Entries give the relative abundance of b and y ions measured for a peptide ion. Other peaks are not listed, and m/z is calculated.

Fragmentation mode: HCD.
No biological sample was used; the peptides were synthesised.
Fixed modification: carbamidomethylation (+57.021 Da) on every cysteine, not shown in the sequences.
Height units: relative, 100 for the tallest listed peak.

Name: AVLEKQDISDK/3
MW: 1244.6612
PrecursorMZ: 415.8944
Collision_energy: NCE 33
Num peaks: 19
147.113 65 y1
171.113 70 b2
175.090 1 y3 2+
262.140 50 y2
284.197 3 b3
349.172 100 y3
353.174 1 y6 2+
413.239 1 b4
417.222 67 y7 2+
462.256 55 y4
481.743 22 y8 2+
538.285 41 y9 2+
577.283 47 y5
587.819 4 y10 2+
705.341 52 y6
784.420 2 b7
833.436 51 y7
962.479 23 y8
1075.563 1 y9

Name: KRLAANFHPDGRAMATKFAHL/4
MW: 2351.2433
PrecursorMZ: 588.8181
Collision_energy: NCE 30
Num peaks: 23
132.102 28 y1
269.161 25 y2
340.198 5 y3
401.240 3 b7 2+
403.216 3 b11 3+
469.770 60 b8 2+
472.247 9 y13 3+
487.266 5 y4
517.933 9 y14 3+
546.288 4 b15 3+
575.809 12 b10 2+
601.827 24 y11 2+
622.669 9 b17 3+
652.328 5 y18 3+
654.405 9 b6
671.692 5 b18 3+
695.371 18 b19 3+
707.867 100 y13 2+
741.057 18 b20 3+
742.057 5 y20 3+
776.396 6 y14 2+
801.473 27 b7
938.532 4 b8

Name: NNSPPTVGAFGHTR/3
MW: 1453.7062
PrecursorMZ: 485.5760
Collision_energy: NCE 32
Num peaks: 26
175.119 6 y1
207.116 3 y3 2+
229.093 35 b2
235.627 3 y4 2+
276.167 7 y2
309.161 10 y5 2+
316.125 10 b3
344.680 3 y6 2+
373.191 12 y7 2+
413.226 6 y3
422.725 7 y8 2+
470.247 24 y4
473.249 6 y9 2+
521.775 48 y10 2+
570.301 100 y11 2+
611.278 1 b6
613.817 3 y12 2+
617.315 19 y5
688.353 10 y6
710.347 1 b7
745.374 51 y7
767.368 1 b8
844.442 22 y8
945.490 18 y9
1042.543 34 y10
1139.596 1 y11

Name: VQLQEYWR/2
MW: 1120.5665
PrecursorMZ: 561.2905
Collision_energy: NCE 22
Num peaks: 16
175.119 6 y1
228.134 100 b2
341.218 19 b3
361.198 8 y2
391.185 1 y5 2+
447.727 7 y6 2+
469.277 4 b4
511.756 19 y7 2+
524.262 12 y3
598.320 3 b5
653.304 19 y4
761.383 2 b6
781.363 33 y5
894.447 99 y6
947.462 1 b7
1022.505 3 y7

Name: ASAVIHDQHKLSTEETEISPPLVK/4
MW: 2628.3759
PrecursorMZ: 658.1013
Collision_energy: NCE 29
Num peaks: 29
147.113 11 y1
159.076 11 b2
230.114 4 b3
246.181 4 y2
277.189 14 y5 2+
320.705 9 y6 2+
329.182 11 b4
377.247 8 y7 2+
442.266 3 b5
456.318 14 y4
549.609 5 b15 3+
553.371 90 y5
579.325 6 b6
583.292 13 b16 3+
626.306 10 b17 3+
640.403 100 y6
664.001 3 b18 3+
694.352 8 b7
715.375 4 y13 2+
753.487 48 y7
759.389 18 b14 2+
822.410 7 b8
823.910 31 b15 2+
874.434 30 b16 2+
882.529 13 y8
938.955 73 b17 2+
959.469 7 b9
995.497 5 b18 2+
1087.540 9 b20 2+

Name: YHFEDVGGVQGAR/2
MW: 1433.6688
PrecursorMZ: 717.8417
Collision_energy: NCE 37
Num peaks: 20
175.119 13 y1
246.156 1 y2
301.130 100 b2
303.178 4 y3
431.236 3 y4
448.198 21 b3
530.305 1 y5
577.241 2 b4
587.326 4 y6
636.310 9 y12 2+
644.347 23 y7
692.267 3 b5
743.416 43 y8
791.336 1 b6
848.357 1 b7
858.443 21 y9
905.379 1 b8
987.485 34 y10
1134.554 72 y11
1271.613 1 y12

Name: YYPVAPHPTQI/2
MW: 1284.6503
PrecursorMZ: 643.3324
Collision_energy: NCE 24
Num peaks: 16
132.102 1 y1
260.160 1 y2
327.134 14 b2
424.187 1 b3
458.261 4 y4
480.269 100 y9 2+
523.255 1 b4
561.801 3 y10 2+
577.785 1 b10 2+
594.292 1 b5
595.320 1 y5
692.373 6 y6
763.410 9 y7
862.478 3 y8
959.531 44 y9
1122.594 1 y10

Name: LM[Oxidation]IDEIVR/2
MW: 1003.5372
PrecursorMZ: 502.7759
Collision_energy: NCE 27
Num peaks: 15
175.119 6 y1
261.127 30 b2
274.187 3 y2
372.716 1 y6 2+
374.211 4 b3
387.271 4 y3
446.234 13 y7 2+
489.238 1 b4
516.314 12 y4
618.280 1 b5
631.341 34 y5
731.364 1 b6
744.425 100 y6
830.433 1 b7
891.460 12 y7

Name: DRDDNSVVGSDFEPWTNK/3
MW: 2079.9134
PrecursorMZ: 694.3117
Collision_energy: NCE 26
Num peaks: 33
147.113 4 y1
261.156 13 y2
323.171 15 y5 2+
352.136 7 b6 2+
362.203 13 y3
401.670 14 b7 2+
451.204 8 b8 2+
461.227 1 y7 2+
479.715 4 b9 2+
502.189 3 b4
523.231 1 b10 2+
548.283 3 y4
562.256 2 y9 2+
580.744 2 b11 2+
590.767 3 y10 2+
616.232 4 b5
640.301 11 y11 2+
645.336 78 y5
703.264 46 b6
718.800 1 b13 2+
774.378 22 y6
802.333 100 b7
901.401 41 b8
921.446 25 y7
958.422 11 b9
1036.473 13 y8
1045.454 4 b10
1123.505 14 y9
1160.481 12 b11
1180.527 42 y10
1279.595 18 y11
1307.550 2 b12
1436.592 5 b13

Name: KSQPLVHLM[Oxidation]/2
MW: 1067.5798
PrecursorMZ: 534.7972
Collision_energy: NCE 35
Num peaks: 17
166.053 100 y1
216.134 5 b2
279.137 14 y2
327.203 1 b6 2+
344.193 6 b3
363.204 2 y6 2+
395.732 23 b7 2+
416.196 18 y3
452.274 5 b8 2+
515.265 5 y4
554.330 1 b5
628.349 2 y5
653.398 9 b6
725.401 14 y6
790.457 8 b7
903.541 3 b8
940.492 5 y8

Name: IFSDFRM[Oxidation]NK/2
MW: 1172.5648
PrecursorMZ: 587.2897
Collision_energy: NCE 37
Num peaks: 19
147.113 28 y1
261.156 70 y2
261.160 70 b2
348.192 4 b3
356.184 25 y5 2+
408.191 11 y3
413.697 9 y6 2+
457.213 36 y7 2+
457.215 36 b7 2+
463.219 5 b4
530.748 56 y8 2+
564.292 9 y4
711.361 90 y5
766.388 6 b6
826.388 23 y6
913.420 100 y7
913.424 100 b7
1027.467 2 b8
1060.488 34 y8